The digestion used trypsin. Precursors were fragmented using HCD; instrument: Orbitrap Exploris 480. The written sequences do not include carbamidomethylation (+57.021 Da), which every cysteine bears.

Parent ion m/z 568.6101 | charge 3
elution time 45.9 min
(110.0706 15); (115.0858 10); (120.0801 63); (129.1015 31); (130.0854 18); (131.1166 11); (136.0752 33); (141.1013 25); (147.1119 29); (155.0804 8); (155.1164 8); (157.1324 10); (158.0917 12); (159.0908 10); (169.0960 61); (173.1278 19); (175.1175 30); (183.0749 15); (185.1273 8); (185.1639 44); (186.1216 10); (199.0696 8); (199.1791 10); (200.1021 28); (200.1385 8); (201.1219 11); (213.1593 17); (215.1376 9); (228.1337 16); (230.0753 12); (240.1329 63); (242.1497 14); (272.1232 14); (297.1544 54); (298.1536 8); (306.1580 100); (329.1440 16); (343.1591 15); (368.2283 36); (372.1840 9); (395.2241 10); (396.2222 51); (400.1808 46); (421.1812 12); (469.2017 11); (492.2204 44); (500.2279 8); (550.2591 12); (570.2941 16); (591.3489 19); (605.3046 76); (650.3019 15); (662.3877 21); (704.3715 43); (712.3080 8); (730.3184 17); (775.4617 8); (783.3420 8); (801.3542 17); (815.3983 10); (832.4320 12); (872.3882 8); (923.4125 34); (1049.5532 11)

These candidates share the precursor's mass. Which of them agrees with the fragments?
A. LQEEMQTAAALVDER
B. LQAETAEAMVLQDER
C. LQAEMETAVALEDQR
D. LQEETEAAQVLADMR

Choose D, LQEETEAAQVLADMR. b and y ions that find a matching peak: 3 for A, 2 for B, 2 for C and 12 for D.

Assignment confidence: confident
Fragment ions: 158.0917: y1-NH3, 175.1175: y1, 242.1497: b2, 272.1232: internal EAA, 306.1580: y2, 400.1808: internal EAAQ, 421.1812: y3, 492.2204: y4, 500.2279: b4, 605.3046: y5, 704.3715: y6, 712.3080: b6-H2O, 730.3184: b6, 783.3420: b7-H2O, 801.3542: b7, 815.3983: y7-NH3, 832.4320: y7, 872.3882: b8